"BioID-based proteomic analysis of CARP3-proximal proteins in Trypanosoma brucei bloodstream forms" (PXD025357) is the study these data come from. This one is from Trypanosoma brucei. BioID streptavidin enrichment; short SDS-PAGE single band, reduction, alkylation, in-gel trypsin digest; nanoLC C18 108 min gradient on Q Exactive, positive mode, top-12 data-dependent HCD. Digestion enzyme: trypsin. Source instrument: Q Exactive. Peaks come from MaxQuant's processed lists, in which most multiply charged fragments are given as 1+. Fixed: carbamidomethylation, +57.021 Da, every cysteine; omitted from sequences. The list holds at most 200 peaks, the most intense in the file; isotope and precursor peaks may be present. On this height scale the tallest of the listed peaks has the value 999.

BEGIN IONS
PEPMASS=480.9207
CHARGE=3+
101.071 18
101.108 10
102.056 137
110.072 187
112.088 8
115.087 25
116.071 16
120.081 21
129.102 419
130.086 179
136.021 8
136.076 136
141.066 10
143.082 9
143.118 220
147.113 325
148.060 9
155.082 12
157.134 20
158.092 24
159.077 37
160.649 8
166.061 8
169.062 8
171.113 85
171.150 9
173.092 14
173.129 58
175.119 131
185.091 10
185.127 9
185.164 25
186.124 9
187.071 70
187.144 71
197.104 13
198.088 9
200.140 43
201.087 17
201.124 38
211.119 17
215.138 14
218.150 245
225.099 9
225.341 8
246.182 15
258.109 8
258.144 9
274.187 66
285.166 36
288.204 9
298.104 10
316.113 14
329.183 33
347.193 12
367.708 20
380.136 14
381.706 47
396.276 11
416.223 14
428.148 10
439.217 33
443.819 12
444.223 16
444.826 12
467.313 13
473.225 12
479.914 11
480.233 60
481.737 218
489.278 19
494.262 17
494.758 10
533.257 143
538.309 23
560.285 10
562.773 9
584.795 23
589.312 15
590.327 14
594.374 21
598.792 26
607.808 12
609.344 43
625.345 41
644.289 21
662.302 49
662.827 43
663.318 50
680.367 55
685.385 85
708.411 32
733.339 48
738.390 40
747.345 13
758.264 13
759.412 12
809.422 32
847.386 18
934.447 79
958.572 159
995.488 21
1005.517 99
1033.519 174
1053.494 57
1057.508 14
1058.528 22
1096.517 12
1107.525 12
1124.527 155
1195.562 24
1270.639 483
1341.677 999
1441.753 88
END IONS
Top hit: VAGRPINAEGEEAK (prob. 99%)
Modifications: none
Theoretical neutral mass: 1439.7369 Da
Intensity explained: 56%
Bonds covered: 10 of 13
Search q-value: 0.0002
Fragment annotation:
| m/z | ion |
|---|---|
| 101.11 | imm(K) |
| 102.06 | imm(E) |
| 112.09 | imm(R-NH3) |
| 129.10 | y1-H2O |
| 130.09 | y1-NH3 |
| 143.12 | a2 |
| 147.11 | y1 |
| 159.08 | internal-EG-CO |
| 169.06 | internal-EG-H2O |
| 171.11 | b2 |
| 173.09 | internal-AE-CO |
| 187.07 | internal-EG |
| 200.14 | a3 |
| 201.09 | internal-AE |
| 201.12 | y2-NH3 |
| 218.15 | y2 |
| 258.11 | internal-AEG |
| 285.17 | internal-AGR |
| 298.10 | internal-EGE-H2O |
| 316.11 | internal-EGE |
| 329.18 | y3-H2O |
| 347.19 | y3 |
| 533.26 | y5 |
| 594.37 | b6 |
| 644.29 | y6-H2O |
| 662.30 | y6 |
| 662.83 | y13-NH3 2+ |
| 708.41 | b7 |
| 733.34 | y7 |
| 847.39 | y8 |
| 1057.51 | y10 |
| 1270.64 | y12 |
| 1341.68 | y13 |